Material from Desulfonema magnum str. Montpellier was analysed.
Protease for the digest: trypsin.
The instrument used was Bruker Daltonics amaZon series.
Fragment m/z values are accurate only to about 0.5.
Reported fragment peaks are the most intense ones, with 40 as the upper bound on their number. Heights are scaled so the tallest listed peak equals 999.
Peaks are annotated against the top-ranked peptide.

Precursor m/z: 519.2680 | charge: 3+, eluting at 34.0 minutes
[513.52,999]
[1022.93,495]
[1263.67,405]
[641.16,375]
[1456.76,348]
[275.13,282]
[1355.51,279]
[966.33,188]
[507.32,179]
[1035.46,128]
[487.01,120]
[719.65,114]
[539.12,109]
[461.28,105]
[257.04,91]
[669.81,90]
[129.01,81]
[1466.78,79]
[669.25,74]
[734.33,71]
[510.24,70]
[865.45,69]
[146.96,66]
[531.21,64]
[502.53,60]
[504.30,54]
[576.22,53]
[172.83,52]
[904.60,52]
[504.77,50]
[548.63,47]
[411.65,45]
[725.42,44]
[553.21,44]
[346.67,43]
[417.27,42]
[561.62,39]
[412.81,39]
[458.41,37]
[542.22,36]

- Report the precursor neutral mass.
  1554.782 Da, from (m/z − 1.00728) × 3.

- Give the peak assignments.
  146.96 = y1 +K | 275.13 = y2 +K | 461.28 = y4 +AD | 346.67 = y6 2+ +TE | 411.65 = y7 2+ +M | 1355.51 = y11 | 1456.76 = y12 +T | 458.41 = b4 | 734.33 = b6 +FE | 865.45 = b7 +M | 966.33 = b8 +T | 548.63 = b9 2+ +E | 641.16 = b11 2+ +AD | 129.01 = y1-H2O | 257.04 = y2-H2O | 669.25 = y11-H2O 2+ | 719.65 = y12-H2O 2+ | 539.12 = b9-H2O 2+ | 513.52 = prec-H2O 3+

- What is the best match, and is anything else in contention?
  VTEKFEMTEADKK (99%)